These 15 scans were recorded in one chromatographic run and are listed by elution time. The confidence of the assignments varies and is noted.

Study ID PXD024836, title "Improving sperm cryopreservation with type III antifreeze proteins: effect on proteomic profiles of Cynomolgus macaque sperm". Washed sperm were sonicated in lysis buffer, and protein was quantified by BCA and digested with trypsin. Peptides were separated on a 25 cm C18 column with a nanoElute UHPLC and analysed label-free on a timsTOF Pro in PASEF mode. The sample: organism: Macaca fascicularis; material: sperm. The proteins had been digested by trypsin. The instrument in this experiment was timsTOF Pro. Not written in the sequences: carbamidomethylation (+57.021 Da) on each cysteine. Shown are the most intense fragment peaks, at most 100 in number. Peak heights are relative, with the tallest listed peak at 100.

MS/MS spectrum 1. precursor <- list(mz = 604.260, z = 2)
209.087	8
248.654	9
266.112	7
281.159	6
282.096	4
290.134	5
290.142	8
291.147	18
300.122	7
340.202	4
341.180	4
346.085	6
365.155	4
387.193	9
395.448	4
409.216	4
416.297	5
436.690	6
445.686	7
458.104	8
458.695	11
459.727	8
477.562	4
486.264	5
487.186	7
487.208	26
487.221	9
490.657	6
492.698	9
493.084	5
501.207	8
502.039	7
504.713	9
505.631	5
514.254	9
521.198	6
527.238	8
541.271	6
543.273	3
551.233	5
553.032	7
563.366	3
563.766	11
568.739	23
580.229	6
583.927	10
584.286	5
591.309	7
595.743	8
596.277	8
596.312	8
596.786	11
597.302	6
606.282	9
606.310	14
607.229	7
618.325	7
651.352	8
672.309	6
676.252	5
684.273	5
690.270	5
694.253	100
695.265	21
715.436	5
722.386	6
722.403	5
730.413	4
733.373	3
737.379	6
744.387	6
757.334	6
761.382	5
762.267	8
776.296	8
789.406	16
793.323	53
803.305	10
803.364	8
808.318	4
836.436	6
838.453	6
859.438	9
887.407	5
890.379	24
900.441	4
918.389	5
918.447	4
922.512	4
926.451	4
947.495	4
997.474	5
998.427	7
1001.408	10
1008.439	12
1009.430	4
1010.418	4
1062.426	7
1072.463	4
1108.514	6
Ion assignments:
- 290.142: y2
- 607.229: y5
- 694.253: y6
- 793.323: y7
- 890.379: y8
- 445.686: y8(2+)
- 487.221: y9(2+)
- 568.739: y10(2+)
- 514.254: b5
- 803.364: b8
- 918.389: b9
- 676.252: y6-H2O
- 776.296: y7-NH3
- 436.690: y8-H2O(2+)
- 595.743: p-NH3(2+)
- 346.085: internal-DDD
Candidate: AYT[Dehydrated]PVSSDDDR
Confidence in the match: 90%
Molecular formula: C50H74N14O21
Calculated monoisotopic mass: 1206.5153 Da
Bond coverage: 8 of 10
Residues whose order the peaks leave open: S7-D8, D10-R11

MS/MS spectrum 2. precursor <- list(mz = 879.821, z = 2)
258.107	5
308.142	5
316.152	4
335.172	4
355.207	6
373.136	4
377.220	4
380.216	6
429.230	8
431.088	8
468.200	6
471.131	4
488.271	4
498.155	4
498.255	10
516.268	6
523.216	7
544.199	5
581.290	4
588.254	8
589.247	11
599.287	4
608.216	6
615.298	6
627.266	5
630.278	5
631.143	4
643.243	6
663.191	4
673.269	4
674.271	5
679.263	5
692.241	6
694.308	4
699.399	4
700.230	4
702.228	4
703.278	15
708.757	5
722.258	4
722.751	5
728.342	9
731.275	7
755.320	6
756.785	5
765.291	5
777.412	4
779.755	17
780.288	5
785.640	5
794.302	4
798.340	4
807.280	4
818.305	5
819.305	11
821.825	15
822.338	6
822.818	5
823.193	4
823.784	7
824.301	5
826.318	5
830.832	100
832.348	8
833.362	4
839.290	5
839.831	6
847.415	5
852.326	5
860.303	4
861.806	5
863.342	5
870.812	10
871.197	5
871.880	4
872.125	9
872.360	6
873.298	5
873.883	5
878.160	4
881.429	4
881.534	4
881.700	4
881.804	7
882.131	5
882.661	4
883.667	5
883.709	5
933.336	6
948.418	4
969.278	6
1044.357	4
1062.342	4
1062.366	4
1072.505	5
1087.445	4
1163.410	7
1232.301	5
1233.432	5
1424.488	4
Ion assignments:
- 588.254: y5
- 703.278: y6
- 818.305: y7
- 933.336: y8
- 1062.366: y9
- 1163.410: y10
- 722.258: y12(2+)
- 779.755: y13(2+)
- 316.152: b3
- 429.230: b4
- 826.318: b7
- 1044.357: y9-H2O
- 673.269: y12-H3PO4(2+)
- 498.255: b5-H3PO4
- 679.263: b6-H2O
- 728.342: b7-H3PO4
- 830.832: p-H3PO4(2+)
- 870.812: p-H2O(2+)
Candidate: LSDLS[Phospho]TEDDDSGHCK
Confidence in the match: 95%
Molecular formula: C65H104N19O34PS
Calculated monoisotopic mass: 1757.6451 Da
Bond coverage: 9 of 14
Residues whose order the peaks leave open: L1-S2, S11-K15

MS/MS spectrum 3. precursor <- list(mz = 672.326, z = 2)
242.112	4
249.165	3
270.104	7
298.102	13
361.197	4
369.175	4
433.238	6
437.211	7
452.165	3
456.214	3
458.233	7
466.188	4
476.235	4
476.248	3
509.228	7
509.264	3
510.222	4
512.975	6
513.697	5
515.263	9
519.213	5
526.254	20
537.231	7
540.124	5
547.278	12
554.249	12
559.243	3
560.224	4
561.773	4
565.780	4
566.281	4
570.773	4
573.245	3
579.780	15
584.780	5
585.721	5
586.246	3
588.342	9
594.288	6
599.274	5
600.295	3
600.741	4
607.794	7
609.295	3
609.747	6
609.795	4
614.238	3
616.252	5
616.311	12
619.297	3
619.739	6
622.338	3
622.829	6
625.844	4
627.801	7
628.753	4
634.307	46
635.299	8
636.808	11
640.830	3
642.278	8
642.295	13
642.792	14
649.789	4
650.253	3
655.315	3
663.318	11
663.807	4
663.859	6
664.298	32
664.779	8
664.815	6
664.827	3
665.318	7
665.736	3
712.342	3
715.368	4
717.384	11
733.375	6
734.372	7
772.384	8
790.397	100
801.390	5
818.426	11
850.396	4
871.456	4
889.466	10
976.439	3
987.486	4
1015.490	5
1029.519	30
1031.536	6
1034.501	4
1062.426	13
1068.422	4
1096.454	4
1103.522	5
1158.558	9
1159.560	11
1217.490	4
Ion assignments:
- 476.235: y4
- 547.278: y5
- 634.307: y6
- 733.375: y7
- 790.397: y8
- 889.466: y9
- 1029.519: y11
- 515.263: y11(2+)
- 1158.558: y12
- 579.780: y12(2+)
- 636.808: y13(2+)
- 554.249: b6
- 458.233: y4-H2O
- 715.368: y7-H2O
- 772.384: y8-H2O
- 871.456: y9-H2O
- 570.773: y12-H2O(2+)
- 627.801: y13-H2O(2+)
- 298.102: b3-NH3
- 537.231: b6-NH3
- 850.396: b10-H2O
- 526.254: a6
- 663.318: p-H2O(2+)
- 663.807: p-NH3(2+)
- 270.104: internal-EGT[Dehydrated]
- 369.175: internal-EGT[Dehydrated]V
- 1159.560: y12 isotope
Candidate: ANEGT[Dehydrated]VGVSAATER
Confidence in the match: 85%
Alternative assignments: other, probability 15%
Molecular formula: C54H90N18O22
Calculated monoisotopic mass: 1342.6477 Da
Bond coverage: 9 of 13
Residues whose order the peaks leave open: G4-T5, A11-R14

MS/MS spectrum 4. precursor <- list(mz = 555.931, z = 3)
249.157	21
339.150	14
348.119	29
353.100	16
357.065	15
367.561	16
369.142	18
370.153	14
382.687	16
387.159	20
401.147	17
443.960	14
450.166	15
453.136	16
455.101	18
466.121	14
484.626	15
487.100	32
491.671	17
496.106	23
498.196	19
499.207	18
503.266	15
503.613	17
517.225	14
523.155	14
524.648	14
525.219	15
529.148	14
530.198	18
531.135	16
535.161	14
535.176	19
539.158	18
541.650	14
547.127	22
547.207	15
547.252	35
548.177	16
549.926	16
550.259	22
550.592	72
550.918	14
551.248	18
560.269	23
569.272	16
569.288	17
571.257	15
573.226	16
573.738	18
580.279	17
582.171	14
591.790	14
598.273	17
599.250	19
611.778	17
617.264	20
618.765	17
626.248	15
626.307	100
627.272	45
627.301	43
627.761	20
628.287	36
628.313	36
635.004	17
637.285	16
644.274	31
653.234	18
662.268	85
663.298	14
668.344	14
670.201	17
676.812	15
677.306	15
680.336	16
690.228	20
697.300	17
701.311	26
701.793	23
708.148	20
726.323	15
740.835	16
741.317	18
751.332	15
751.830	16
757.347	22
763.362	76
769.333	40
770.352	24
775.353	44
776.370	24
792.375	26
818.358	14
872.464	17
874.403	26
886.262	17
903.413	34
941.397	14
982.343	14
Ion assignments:
- 569.288: y5
- 626.307: y6
- 763.362: y7
- 560.269: y10(2+)
- 740.835: y13(2+)
- 769.333: y14(2+)
- 547.252: b5
- 662.268: b6
- 775.353: b7
- 903.413: b8
- 874.403: y8-NH3
- 617.264: y11-NH3(2+)
- 644.274: b6-H2O
- 757.347: b7-H2O
- 627.272: b12-H2O(2+)
- 627.761: b12-NH3(2+)
- 701.311: b13-NH3(2+)
- 751.332: b14-H2O(2+)
- 751.830: b14-NH3(2+)
- 549.926: p-H2O(3+)
- 550.259: p-NH3(3+)
- 348.119: internal-TMD
Candidate: KGETMDLQHGSSFTK
Confidence in the match: 75%
Alternative assignments: other, probability 25%

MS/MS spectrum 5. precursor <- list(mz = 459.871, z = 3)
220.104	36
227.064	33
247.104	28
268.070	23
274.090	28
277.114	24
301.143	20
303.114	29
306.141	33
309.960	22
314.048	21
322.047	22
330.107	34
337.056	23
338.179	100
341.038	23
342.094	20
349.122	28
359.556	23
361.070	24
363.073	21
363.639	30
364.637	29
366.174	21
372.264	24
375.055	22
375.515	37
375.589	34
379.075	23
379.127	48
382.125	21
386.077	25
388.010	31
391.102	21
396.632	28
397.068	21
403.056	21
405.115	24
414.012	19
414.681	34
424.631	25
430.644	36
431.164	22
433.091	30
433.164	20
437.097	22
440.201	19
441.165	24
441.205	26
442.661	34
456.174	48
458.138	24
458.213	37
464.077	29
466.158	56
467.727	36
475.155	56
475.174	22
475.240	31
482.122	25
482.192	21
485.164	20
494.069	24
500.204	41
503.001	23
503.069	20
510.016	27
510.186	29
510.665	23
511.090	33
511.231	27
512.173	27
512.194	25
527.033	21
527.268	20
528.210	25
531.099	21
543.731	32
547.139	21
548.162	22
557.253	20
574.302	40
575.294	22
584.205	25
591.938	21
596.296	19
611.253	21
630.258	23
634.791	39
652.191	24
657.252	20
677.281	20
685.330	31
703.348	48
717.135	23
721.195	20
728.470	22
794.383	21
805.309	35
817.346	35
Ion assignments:
- 338.179: y2
- 475.240: y3
- 574.302: y4
- 703.348: y5
- 441.165: b4
- 528.210: b5
- 458.213: y3-NH3
- 685.330: y5-H2O
- 510.186: b5-H2O
- 657.252: b6-H2O
- 500.204: a5
Candidate: QNDT[Dehydrated]SFEVHYR
Confidence in the match: 15%
Alternative assignments: QND[Dehydrated]TSFEVHYR, probability 10%; QNDTS[Dehydrated]FEVHYR, probability 10%; other, probability 65%

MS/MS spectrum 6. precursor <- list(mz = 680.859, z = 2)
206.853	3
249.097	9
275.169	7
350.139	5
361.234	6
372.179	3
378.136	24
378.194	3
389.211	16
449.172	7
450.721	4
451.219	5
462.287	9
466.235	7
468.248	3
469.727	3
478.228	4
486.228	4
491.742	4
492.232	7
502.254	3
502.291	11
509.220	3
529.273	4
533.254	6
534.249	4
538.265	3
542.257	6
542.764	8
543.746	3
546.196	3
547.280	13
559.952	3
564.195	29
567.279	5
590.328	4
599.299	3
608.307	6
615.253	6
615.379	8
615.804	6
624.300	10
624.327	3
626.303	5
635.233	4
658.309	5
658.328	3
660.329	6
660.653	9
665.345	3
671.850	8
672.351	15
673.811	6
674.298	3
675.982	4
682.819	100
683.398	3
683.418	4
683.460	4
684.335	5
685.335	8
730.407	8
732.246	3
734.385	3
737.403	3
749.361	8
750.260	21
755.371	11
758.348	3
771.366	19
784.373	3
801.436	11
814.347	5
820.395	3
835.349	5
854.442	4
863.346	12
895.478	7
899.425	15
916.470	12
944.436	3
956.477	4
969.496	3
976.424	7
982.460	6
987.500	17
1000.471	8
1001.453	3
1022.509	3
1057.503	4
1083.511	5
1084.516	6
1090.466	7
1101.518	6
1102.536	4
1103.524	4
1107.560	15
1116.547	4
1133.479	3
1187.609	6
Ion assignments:
- 462.287: y4
- 737.403: y6
- 895.478: y8
- 1107.560: y10
- 466.235: b4
- 567.279: b5
- 624.300: b6
- 771.366: b7
- 899.425: b8
- 1000.471: b9
- 1101.518: b10
- 982.460: b9-H2O
- 492.232: b9-NH3(2+)
- 1083.511: b10-H2O
- 542.257: b10-H2O(2+)
- 671.850: p-H2O(2+)
- 1084.516: b10-H2O isotope
Candidate: PRPDTGFQTTIK
Confidence in the match: 99%
Molecular formula: C60H97N17O19
Calculated monoisotopic mass: 1359.7147 Da
Bond coverage: 8 of 11
Residues whose order the peaks leave open: P1-R2, P3-D4, I11-K12

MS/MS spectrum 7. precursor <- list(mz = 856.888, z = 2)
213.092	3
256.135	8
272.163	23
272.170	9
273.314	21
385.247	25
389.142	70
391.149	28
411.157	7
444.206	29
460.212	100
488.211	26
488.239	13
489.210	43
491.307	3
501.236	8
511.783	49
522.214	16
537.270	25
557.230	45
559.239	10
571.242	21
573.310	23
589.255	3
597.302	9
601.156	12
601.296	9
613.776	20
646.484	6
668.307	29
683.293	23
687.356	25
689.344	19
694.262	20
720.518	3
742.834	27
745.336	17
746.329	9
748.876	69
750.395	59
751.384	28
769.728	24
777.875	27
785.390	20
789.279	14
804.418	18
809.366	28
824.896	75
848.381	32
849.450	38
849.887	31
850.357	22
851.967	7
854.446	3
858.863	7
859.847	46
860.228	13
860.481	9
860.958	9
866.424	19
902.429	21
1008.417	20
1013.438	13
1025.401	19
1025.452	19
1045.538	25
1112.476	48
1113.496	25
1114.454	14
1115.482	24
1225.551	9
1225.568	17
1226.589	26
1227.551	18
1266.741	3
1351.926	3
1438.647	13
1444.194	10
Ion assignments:
- 272.170: y2
- 385.247: y3
- 750.395: y7
- 1025.452: y9
- 1112.476: y10
- 1225.568: y11
- 389.142: b3
- 488.211: b4
- 601.296: b5
- 1008.417: y9-NH3
- 848.381: p-NH3(2+)
Candidate: VCEVLSCDHNGGLPR
Confidence in the match: 70%
Alternative assignments: other, probability 30%

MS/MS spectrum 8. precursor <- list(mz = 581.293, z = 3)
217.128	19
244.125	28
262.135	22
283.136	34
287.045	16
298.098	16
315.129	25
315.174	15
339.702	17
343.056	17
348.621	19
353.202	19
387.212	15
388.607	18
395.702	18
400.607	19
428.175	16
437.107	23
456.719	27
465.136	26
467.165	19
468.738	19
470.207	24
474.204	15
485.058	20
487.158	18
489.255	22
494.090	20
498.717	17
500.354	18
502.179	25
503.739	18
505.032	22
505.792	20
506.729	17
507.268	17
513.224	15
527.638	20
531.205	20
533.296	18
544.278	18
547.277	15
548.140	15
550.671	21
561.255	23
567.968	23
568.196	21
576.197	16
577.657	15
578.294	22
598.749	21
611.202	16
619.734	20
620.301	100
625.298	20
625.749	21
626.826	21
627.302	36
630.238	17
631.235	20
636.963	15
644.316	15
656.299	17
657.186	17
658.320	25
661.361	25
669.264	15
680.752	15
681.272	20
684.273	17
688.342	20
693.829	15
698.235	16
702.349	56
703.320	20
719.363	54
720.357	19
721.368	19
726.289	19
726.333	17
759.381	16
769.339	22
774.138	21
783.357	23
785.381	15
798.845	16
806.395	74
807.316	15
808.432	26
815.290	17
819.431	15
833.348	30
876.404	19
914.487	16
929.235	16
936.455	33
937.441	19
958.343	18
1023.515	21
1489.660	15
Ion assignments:
- 262.135: y2
- 489.255: y4
- 620.301: y5
- 719.363: y6
- 806.395: y7
- 561.255: y10(2+)
- 339.702: b7(2+)
- 936.455: b9
- 468.738: b9(2+)
- 1023.515: b10
- 627.302: b12(2+)
- 244.125: y2-H2O
- 702.349: y6-NH3
- 533.296: b5-NH3
- 661.361: b7-NH3
- 395.702: b8-NH3(2+)
- 503.739: b10-NH3(2+)
- 283.136: internal-PNA
Candidate: PIKPNAGEESVMNLDK
Confidence in the match: 75%
Alternative assignments: other, probability 25%

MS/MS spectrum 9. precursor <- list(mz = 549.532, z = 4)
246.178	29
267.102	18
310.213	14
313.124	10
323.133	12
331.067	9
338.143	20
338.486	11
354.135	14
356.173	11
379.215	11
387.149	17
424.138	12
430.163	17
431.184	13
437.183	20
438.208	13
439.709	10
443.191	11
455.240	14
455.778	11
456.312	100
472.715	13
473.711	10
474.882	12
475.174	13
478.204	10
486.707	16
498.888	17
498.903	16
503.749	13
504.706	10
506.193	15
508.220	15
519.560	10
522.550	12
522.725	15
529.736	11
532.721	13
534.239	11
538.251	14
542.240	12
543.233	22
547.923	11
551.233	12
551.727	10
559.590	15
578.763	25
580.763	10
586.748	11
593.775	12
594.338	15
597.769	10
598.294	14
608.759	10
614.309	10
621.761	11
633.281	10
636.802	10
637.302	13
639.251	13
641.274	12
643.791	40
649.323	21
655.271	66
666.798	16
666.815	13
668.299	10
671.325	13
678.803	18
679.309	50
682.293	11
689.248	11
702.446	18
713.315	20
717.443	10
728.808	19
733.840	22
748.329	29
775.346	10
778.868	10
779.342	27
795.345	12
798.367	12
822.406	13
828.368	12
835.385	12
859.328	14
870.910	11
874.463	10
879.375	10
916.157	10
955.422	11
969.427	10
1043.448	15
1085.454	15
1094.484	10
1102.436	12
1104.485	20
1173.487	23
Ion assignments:
- 246.178: y2
- 456.312: y4
- 702.446: y6
- 455.778: y8(2+)
- 538.251: b5
- 473.711: b9(2+)
- 1043.448: b10
- 578.763: b11(2+)
- 678.803: b13(2+)
Candidate: AISHEHSPSD[Dehydrated]LEAHFVPLVK
Confidence in the match: 15%
Alternative assignments: AISHEHSPS[Dehydrated]DLEAHFVPLVK, probability 10%; AISHEHS[Dehydrated]PSDLEAHFVPLVK, probability 5%; other, probability 70%

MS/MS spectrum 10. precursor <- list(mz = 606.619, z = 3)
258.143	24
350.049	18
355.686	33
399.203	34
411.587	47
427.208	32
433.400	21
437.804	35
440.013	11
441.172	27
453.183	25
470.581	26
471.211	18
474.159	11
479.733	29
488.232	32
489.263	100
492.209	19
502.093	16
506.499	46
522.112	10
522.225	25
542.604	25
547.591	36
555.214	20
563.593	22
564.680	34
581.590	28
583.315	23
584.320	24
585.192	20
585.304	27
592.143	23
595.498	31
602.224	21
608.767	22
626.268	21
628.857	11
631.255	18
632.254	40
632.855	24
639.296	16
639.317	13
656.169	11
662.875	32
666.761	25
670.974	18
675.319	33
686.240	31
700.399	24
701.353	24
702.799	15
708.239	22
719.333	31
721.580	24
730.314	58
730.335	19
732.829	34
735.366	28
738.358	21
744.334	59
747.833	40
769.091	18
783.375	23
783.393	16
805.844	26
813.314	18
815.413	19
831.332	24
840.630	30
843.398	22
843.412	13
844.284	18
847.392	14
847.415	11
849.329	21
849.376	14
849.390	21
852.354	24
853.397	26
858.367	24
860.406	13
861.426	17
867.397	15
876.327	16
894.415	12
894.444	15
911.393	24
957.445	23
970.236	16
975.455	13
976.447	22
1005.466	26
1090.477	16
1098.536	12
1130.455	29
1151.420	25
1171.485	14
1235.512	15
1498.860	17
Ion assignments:
- 489.263: y4
- 847.392: y7
- 975.455: y8
- 488.232: y8(2+)
- 747.833: y12(2+)
- 584.320: b5
- 744.334: b6
- 843.412: b7
- 258.143: y2-NH3
- 957.445: y8-H2O
- 608.767: y10-H2O(2+)
- 815.413: a7
Candidate: LPLMECVQM[Oxidation]T[Dehydrated]QDVQK
Confidence in the match: 35%
Alternative assignments: other, probability 65%

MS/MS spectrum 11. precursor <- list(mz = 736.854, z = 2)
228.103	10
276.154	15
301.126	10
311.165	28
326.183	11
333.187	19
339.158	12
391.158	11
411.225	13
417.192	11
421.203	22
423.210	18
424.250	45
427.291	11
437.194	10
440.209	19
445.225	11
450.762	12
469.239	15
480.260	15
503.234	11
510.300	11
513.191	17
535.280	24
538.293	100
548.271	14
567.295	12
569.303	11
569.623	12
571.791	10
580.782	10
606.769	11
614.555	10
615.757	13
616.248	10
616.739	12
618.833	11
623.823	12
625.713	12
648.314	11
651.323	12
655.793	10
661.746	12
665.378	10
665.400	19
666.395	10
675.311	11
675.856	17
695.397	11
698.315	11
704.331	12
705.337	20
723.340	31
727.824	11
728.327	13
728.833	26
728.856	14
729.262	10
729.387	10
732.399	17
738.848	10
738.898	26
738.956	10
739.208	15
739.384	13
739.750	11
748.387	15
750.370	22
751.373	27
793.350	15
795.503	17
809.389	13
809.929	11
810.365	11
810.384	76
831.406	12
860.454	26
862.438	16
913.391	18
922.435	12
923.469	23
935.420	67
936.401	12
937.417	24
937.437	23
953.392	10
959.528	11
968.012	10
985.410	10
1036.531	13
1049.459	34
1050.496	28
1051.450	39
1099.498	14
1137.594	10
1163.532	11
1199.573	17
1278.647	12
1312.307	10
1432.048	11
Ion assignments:
- 276.154: y2
- 723.340: y5
- 935.420: y7
- 1049.459: y8
- 311.165: b3
- 424.250: b4
- 538.293: b5
- 750.370: b7
- 1050.496: b9
- 705.337: y5-H2O
- 510.300: a5
- 391.158: internal-NFE
- 440.209: internal-INPD
Candidate: QS[Dehydrated]IINPDWNFEK
Confidence in the match: 80%
Alternative assignments: other, probability 20%

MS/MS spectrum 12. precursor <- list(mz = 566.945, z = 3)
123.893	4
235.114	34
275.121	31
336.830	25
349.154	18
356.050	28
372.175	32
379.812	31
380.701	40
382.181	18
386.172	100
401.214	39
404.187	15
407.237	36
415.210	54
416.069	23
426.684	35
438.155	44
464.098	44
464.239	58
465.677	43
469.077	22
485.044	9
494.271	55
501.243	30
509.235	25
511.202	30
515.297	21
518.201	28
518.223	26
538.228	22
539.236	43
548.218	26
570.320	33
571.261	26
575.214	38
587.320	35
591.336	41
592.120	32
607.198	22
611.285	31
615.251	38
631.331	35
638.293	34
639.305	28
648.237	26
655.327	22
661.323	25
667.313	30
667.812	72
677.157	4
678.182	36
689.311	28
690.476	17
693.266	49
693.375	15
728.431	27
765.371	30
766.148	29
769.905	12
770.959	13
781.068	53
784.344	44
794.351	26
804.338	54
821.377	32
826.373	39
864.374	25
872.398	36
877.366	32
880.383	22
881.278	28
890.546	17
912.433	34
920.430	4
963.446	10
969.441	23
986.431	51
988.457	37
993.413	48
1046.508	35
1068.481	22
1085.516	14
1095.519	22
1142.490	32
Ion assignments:
- 404.187: y3
- 638.293: y5
- 872.398: y7
- 986.431: y8
- 1085.516: y9
- 501.243: b4
- 386.172: y3-H2O
- 1068.481: y9-NH3
Candidate: LSWNLVNSFPHHTF
Confidence in the match: 85%
Alternative assignments: other, probability 15%
Molecular formula: C81H111N21O20
Calculated monoisotopic mass: 1697.8314 Da
Bond coverage: 6 of 13
Residues whose order the peaks leave open: L1-N4, S8-F9, P10-H11, H12-F14

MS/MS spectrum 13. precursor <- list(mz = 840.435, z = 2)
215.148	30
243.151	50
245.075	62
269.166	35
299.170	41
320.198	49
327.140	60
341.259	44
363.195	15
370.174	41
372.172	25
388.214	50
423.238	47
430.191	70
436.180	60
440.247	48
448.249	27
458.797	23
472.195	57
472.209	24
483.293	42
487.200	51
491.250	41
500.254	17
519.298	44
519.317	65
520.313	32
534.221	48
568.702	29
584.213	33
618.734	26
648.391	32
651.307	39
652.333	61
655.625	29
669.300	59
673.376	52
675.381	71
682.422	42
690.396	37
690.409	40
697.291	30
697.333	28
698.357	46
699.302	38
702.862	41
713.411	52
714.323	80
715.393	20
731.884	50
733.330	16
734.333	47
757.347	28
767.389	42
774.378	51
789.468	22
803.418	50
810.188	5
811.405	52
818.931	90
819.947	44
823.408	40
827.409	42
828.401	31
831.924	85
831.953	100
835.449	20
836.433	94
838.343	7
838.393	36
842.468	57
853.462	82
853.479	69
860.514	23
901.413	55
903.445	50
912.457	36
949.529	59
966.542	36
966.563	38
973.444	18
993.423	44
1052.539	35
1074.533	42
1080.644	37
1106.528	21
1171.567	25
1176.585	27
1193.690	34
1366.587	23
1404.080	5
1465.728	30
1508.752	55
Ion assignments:
- 690.409: y6
- 853.479: y7
- 966.563: y8
- 1193.690: y10
- 372.172: b3
- 487.200: b4
- 714.323: b6
- 827.409: b7
- 673.376: y6-NH3
- 835.449: y7-H2O
- 836.433: y7-NH3
- 949.529: y8-NH3
- 584.213: b5-NH3
- 697.291: b6-NH3
- 973.444: b8-NH3
- 831.924: p-NH3(2+)
Candidate: ELEDNLLYKLSATK[Carbamyl]
Confidence in the match: 55%
Alternative assignments: ELEDNLLYK[Carbamyl]LSATK, probability 35%

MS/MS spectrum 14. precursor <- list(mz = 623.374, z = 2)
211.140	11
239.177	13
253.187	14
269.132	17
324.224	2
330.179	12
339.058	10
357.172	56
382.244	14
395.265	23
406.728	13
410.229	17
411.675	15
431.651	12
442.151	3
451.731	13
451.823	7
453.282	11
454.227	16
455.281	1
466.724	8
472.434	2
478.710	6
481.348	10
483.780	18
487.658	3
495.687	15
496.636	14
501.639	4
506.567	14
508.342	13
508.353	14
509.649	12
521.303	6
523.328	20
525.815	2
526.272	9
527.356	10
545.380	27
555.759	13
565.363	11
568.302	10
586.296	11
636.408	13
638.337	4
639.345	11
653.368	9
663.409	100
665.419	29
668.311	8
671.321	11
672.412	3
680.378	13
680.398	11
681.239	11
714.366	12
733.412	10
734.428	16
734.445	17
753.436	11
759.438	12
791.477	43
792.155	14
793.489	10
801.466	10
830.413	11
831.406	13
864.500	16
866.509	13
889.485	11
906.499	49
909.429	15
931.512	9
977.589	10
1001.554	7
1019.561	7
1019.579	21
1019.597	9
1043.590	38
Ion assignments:
- 453.282: y4
- 663.409: y6
- 734.445: y7
- 791.477: y8
- 906.499: y9
- 1019.597: y10
- 455.281: b4
- 680.398: b7
- 793.489: b8
- 977.589: b10
- 395.265: internal-APLI
Candidate: LLLDGAPLIAIH
Confidence in the match: 99%
Molecular formula: C59H100N14O15
Calculated monoisotopic mass: 1244.7493 Da
Bond coverage: 8 of 11
Residues whose order the peaks leave open: I9-A10, I11-H12

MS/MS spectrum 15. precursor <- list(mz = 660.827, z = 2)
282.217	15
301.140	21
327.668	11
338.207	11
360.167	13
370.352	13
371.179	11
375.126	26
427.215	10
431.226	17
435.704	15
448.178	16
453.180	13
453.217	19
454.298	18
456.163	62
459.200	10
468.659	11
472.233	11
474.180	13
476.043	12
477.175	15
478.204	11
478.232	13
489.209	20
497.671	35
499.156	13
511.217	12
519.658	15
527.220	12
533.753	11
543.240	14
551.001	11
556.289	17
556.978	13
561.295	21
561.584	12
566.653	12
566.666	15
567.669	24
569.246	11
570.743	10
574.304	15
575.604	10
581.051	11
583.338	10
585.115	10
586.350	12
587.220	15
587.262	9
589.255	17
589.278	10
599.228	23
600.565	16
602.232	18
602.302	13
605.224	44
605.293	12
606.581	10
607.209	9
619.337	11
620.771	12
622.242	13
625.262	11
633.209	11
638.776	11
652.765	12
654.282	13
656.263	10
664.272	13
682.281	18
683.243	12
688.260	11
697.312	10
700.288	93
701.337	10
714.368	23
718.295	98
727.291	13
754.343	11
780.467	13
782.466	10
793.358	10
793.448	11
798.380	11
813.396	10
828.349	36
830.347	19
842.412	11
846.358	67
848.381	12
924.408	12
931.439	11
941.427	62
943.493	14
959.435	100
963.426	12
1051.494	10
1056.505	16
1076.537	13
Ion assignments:
- 474.180: b4
- 605.224: b5
- 718.295: b6
- 846.358: b7
- 959.435: b8
- 456.163: b4-H2O
- 587.220: b5-H2O
- 700.288: b6-H2O
- 828.349: b7-H2O
- 941.427: b8-H2O
- 454.298: internal-QLLV
Candidate: ETQDMLQLLVM
Confidence in the match: 95%
Molecular formula: C56H97N13O19S2
Calculated monoisotopic mass: 1319.6465 Da
Bond coverage: 5 of 10
Residues whose order the peaks leave open: E1-D4, L9-M11